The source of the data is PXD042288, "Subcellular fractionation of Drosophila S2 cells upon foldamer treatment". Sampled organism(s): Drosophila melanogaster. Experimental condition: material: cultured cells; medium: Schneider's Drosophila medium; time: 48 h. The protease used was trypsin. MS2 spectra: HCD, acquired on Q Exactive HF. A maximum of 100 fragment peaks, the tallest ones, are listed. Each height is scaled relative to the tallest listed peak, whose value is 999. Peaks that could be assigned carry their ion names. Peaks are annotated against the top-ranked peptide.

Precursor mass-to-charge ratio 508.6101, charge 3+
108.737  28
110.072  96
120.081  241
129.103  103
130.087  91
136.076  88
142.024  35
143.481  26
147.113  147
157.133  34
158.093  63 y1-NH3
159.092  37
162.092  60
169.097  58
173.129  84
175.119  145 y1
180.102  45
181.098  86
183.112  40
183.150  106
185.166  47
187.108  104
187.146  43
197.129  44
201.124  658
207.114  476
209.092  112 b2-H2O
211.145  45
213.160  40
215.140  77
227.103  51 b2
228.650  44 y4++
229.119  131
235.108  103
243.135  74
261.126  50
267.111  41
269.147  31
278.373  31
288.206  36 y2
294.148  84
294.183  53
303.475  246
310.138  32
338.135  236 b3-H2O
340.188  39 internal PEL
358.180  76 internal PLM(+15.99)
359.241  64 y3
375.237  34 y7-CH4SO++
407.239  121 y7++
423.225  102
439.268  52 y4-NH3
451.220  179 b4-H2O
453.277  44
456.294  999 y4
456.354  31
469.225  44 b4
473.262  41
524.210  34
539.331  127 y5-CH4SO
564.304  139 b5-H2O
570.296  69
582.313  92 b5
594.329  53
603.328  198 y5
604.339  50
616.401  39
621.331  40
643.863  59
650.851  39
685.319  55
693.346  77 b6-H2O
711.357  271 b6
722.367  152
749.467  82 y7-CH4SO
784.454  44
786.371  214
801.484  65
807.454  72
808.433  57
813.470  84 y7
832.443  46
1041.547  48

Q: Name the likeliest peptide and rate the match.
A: EPELLEPLM(+15.99)PAIR (confidence 0.99)